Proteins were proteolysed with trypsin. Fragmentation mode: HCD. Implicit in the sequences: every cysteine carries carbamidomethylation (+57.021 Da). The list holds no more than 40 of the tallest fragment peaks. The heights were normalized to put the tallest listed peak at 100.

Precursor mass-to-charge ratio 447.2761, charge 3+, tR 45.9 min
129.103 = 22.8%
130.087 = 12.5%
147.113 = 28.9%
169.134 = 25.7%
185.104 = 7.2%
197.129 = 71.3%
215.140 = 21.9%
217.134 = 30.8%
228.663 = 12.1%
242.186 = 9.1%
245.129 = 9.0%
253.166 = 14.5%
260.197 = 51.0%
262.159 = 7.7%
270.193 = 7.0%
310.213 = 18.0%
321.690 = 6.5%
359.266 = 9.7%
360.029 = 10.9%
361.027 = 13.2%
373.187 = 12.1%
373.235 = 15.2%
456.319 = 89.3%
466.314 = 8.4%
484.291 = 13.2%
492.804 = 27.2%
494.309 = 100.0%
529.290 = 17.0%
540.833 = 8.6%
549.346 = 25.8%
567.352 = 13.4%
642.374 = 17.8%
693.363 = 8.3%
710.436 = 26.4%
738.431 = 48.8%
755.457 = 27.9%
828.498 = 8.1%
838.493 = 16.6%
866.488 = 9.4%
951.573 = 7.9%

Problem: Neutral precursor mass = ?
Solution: Neutral mass = 3 × (m/z − 1.00728) = 1338.806 Da.

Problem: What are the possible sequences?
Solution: ELLRPFQPVLK
Probability: 0.99

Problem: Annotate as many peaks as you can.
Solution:
mz,ion
129.103,y1-H2O
130.087,y1-NH3
147.113,y1
169.134,internal PV-CO
197.129,internal PV
215.140,a2
217.134,internal PF-CO
228.663,y4²⁺
242.186,y2-H2O
245.129,internal PF
260.197,y2
270.193,internal LR
310.213,internal PVL
359.266,y3
373.187,internal PFQ
456.319,y4
484.291,y8-NH3²⁺
492.804,y8²⁺
494.309,b4-H2O
529.290,internal RPFQ
540.833,y9-NH3²⁺
549.346,y9²⁺
567.352,y5-NH3
738.431,b6-H2O
828.498,y7
866.488,b7-H2O

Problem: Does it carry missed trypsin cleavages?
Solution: No site was missed.

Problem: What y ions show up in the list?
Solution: y1, y2, y3, y4, y7, y8 and y9.

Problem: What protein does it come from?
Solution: Transmembrane protein 184A (TMEM184A, Q6ZMB5), residues 247 to 257.

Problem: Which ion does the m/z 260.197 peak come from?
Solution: m/z 260.197 is labelled y2, which refers to the last 2 residues (LK), charge 1+.